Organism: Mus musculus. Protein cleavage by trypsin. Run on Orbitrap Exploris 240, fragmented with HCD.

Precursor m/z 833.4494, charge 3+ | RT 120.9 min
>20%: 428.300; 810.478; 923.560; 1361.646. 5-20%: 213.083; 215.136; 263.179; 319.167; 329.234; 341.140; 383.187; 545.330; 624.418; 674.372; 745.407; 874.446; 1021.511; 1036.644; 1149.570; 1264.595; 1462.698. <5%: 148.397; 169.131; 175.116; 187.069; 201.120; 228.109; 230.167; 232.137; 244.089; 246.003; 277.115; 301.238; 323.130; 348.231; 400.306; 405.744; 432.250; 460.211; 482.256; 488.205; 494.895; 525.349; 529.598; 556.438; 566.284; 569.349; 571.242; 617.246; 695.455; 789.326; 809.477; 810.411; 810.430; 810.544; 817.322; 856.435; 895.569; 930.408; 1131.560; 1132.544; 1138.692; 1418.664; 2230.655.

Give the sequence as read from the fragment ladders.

Neutral mass 2497.326 Da (precursor m/z 833.4494, 3+).

For the y series, read from the C-terminus and start from water plus a proton (19.018):
y1 175.116: +156.098 = R
y2 232.137: +57.021 = G
y3 319.167: +87.030 = S
y4 432.250: +113.083 = L/I
y5 545.330: +113.080 = L/I
y6 674.372: +129.042 = E
y7 745.407: +71.035 = A
y8 874.446: +129.039 = E
y9 1021.511: +147.065 = F
y10 1149.570: +128.059 = Q
y11 1264.595: +115.025 = a mass that would fit D
y12 1361.646: +97.051 = P
y13 1462.698: +101.052 = T
The whole peptide (MH+) lies 1035.64 above the last y ion, matching a gap that this step does not resolve

b ions read from the N-terminal end; the starting point is a proton (1.007):
b1 329.234: +328.227 = V with the terminal +229.16
b2 428.300: +99.066 = V
b3 525.349: +97.049 = P
b4 624.418: +99.069 = V
b5 695.455: +71.037 = A
b6 810.478: +115.023 = D
b7 923.560: +113.082 = L/I
b8 1036.644: +113.084 = L/I

These singly charged ions give only part of the sequence: (tmt)-VVPVADLLTP[gap 115.025]QFEAELLSGR. I and L are not distinguished.

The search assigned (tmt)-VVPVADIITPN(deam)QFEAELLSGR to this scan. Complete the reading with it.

- N(deam): calculated 115.027, observed 115.025
Peptide mass: 2497.363 Da (calculated).

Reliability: confident
Peaks accounted for: y1 = 175.12 | internal AD = 187.07 | internal LS = 201.12 | internal PN(deam) = 213.08 | internal IT = 215.14 | intact tag = 230.17 | y2 = 232.14 | internal N(deam)Q = 244.09 | internal FE = 277.12 | a1 = 301.24 | y3 = 319.17 | b1 = 329.23 | internal PN(deam)Q = 341.14 | internal PVAD = 383.19 | a2 = 400.31 | b2 = 428.30 | y4 = 432.25 | internal PN(deam)QF = 488.21 | b3 = 525.35 | y5 = 545.33 | y10-H2O 2+ = 566.28 | internal PN(deam)QFE = 617.25 | b4 = 624.42 | y6 = 674.37 | b5 = 695.46 | y7 = 745.41 | b6 = 810.48 | y8-H2O = 856.44 | y8 = 874.45 | a7 = 895.57 | b7 = 923.56 | y9 = 1021.51 | b8 = 1036.64 | y10-H2O = 1131.56 | y10-NH3 = 1132.54 | y10 = 1149.57 | y11 = 1264.60 | y12 = 1361.65 | y13 = 1462.70